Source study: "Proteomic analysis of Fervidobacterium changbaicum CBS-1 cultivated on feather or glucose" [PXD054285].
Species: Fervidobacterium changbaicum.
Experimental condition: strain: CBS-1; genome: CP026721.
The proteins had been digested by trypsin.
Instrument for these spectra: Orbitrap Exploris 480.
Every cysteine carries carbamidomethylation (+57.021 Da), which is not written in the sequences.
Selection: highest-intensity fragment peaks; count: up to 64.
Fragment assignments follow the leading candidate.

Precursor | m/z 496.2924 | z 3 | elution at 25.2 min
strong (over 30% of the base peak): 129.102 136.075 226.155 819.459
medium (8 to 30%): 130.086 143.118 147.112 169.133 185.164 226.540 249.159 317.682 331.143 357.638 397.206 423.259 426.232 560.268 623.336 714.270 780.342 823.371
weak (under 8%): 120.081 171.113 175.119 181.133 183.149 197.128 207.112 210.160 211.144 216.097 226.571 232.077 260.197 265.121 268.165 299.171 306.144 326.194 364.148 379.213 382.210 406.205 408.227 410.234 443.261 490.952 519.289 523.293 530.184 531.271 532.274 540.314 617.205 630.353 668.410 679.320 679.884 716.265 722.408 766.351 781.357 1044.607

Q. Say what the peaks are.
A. 147.112 [y1], 260.197 [y2], 423.259 [y3], 623.336 [y5], 722.408 [y6], 819.459 [y7], 410.234 [y7 2+], 1044.607 [y9], 630.353 [y11 2+], 679.884 [y12 2+], 443.261 [b4], 540.314 [b5], 668.410 [b6], 129.102 [y1-H2O], 130.086 [y1-NH3], 210.160 [b2-H2O], 211.144 [b2-NH3], 426.232 [b4-NH3], 326.194 [b6-NH3 2+], 268.165 [internal PVA], 364.148 [internal AEY], 397.206 [internal PVAE], 560.268 [internal PVAEY], 136.075 [imm(Y)]

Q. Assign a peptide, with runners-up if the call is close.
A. KVTNPKPVAEYIK
P(correct): 99%

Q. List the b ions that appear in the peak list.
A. b4, b5 and b6.

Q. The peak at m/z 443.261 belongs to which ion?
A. Peak at m/z 443.261, assigned b4: the first 4 residues (KVTN), charge 1+.